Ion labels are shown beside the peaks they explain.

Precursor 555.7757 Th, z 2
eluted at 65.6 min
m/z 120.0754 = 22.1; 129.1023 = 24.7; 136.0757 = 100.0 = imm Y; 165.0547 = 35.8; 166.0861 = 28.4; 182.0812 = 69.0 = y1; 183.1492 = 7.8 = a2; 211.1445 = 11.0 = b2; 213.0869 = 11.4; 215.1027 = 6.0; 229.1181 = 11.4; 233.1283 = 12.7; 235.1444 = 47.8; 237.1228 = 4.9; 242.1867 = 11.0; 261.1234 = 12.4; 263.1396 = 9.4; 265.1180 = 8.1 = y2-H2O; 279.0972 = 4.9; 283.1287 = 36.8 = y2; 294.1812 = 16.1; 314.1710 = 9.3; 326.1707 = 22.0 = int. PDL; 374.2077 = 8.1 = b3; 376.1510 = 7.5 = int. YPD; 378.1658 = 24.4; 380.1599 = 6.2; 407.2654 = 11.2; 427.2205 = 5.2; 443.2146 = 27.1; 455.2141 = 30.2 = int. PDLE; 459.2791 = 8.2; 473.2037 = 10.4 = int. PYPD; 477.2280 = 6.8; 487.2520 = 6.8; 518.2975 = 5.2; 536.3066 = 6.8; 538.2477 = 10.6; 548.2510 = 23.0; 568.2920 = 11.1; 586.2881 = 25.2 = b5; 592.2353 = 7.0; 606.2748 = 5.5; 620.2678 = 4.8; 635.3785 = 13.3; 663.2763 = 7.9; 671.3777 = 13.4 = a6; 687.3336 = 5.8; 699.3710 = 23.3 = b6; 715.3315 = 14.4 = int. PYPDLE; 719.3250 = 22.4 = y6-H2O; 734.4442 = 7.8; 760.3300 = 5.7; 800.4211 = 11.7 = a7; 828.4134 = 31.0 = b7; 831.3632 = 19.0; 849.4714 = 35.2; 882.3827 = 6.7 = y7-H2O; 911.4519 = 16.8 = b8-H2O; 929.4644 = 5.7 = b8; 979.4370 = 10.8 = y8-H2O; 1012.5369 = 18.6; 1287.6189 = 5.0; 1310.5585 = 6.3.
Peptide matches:
1) LPYPDLETY (confident, 99%)
PTMs: none; Elemental formula: C53H75N9O17; Calculated mass: 1109.5281 Da; Precursor error: +7.9 ppm; Bond coverage: 6 of 8; Source protein: AMP deaminase 3 (AMPD3, Q01432); Location: 246-254; Residues whose order the peaks leave open: L1-P2, P4-D5
Further peaks fit a co-eluting peptide: VYDVVELKF (2+), giving y1 166.0861, b2 263.1396, y2 294.1812, b3 378.1658, y3 407.2654, y4 536.3066, y5 635.3785, y6 734.4442, y7 849.4714, y8 1012.5369

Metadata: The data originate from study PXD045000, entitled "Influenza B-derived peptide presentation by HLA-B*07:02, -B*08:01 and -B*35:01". The sample was obtained from Homo sapiens. Recorded for this sample: strain: C1R.B*35:01; material: B-lymphoblastoid cells; genotype: transfected with HLA-B*35:01; treatment: uninfected; extract: HLA class I peptides immunopurified with W6/32 antibody; fraction: pool 2. Enzyme field: none; sample not digested. Measurements were performed with Q Exactive as the instrument.